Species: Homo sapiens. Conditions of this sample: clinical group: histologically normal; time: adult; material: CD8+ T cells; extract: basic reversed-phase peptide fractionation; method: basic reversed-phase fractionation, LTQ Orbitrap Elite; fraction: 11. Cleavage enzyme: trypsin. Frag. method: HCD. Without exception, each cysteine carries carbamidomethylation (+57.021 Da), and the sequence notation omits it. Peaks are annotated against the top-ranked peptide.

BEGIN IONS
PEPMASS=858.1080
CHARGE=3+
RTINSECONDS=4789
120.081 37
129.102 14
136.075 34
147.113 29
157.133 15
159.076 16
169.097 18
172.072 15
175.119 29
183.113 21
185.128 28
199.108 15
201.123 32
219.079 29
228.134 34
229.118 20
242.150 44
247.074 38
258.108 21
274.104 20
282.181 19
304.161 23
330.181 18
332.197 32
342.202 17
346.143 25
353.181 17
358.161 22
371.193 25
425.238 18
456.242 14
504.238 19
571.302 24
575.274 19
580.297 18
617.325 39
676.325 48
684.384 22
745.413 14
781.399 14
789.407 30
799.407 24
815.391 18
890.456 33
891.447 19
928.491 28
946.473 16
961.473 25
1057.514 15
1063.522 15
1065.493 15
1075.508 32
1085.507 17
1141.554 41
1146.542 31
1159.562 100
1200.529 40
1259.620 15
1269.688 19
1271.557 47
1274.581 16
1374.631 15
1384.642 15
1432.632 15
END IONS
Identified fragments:
175.119 → y1
304.161 → y2
504.238 → y4
575.274 → y5
676.325 → y6
789.407 → y7
890.456 → y8
580.297 → y11²⁺
242.150 → b2
371.193 → b3
571.302 → b5
684.384 → b6
799.407 → b7
353.181 → b3-H2O
781.399 → b7-H2O
274.104 → internal SAD
342.202 → internal LID
358.161 → internal DLE
Leading candidate: IQESLIDLEVSADPTATLTAAEER (0.99)
Formula: C109H182N28O43; Error: +4.1 ppm; Matched intensity: 28%